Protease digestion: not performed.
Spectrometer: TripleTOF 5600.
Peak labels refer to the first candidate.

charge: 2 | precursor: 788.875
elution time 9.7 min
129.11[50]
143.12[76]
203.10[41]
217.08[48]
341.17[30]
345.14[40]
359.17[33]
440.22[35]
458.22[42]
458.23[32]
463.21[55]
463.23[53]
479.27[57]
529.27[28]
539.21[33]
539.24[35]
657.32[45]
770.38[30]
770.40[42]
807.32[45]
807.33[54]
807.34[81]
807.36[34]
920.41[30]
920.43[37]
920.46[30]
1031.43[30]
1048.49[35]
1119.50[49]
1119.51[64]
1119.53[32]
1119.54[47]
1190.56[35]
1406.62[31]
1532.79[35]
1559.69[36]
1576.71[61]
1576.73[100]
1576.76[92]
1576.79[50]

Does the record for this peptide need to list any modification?
No reportable modification.

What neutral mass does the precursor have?
The m/z less the proton mass (1.00728), all multiplied by 2, is 1575.735 Da.

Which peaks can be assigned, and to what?
y4+ at 463.21; y7+ at 807.34; y8+ at 920.43; y9+ at 1048.49; y10+ at 1119.53; y11+ at 1190.56; y13+ at 1406.62; b5+ at 458.22; b6+ at 529.27; b7+ at 657.32; b8+ at 770.40; b5-H2O+ at 440.22; precursor+ at 1576.73; internal SEQ at 345.14; internal QKSN at 458.23

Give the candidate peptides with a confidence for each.
AVDTAAQISEQKSND
Confidence: 0.99

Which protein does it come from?
HLA class I histocompatibility antigen, alpha chain E (HLA-E, P13747), residues 156 to 170.

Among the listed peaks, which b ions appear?
b5, b6, b7 and b8.

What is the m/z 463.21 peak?
Peak at m/z 463.21, assigned y4+: the last 4 residues (KSND), charge 1+.

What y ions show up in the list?
y4, y7, y8, y9, y10, y11 and y13.